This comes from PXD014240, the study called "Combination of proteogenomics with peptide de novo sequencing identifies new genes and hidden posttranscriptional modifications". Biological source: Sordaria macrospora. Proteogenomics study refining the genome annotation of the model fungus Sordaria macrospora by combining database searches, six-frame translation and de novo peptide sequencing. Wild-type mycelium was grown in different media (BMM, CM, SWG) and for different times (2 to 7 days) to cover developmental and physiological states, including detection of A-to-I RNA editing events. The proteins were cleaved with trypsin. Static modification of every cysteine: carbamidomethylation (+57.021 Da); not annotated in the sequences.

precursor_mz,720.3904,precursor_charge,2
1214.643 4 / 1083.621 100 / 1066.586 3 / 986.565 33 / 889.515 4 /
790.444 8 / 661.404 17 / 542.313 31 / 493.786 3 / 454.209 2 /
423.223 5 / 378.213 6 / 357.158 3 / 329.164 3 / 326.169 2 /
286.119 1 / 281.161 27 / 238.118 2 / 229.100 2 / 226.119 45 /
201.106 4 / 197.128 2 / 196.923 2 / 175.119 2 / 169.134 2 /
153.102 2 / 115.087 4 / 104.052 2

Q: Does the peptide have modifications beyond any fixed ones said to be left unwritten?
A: No, nothing to report.

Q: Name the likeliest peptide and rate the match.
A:
- AGPMPPVEPLIYR (very strong, 99%)

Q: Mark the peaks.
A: 175.119 -> y(1), 661.404 -> y(5), 790.444 -> y(6), 889.515 -> y(7), 986.565 -> y(8), 493.786 -> y(8)²⁺, 1083.621 -> y(9), 542.313 -> y(9)²⁺, 226.119 -> b(3), 357.158 -> b(4), 454.209 -> b(5), 1066.586 -> y(9)-NH3, 329.164 -> a(4), 169.134 -> int PV-CO, 197.128 -> int PV, 201.106 -> int PM-CO, 229.100 -> int PM, 286.119 -> int GPM, 326.169 -> int PVE, 423.223 -> int PPVE, 104.052 -> immonium M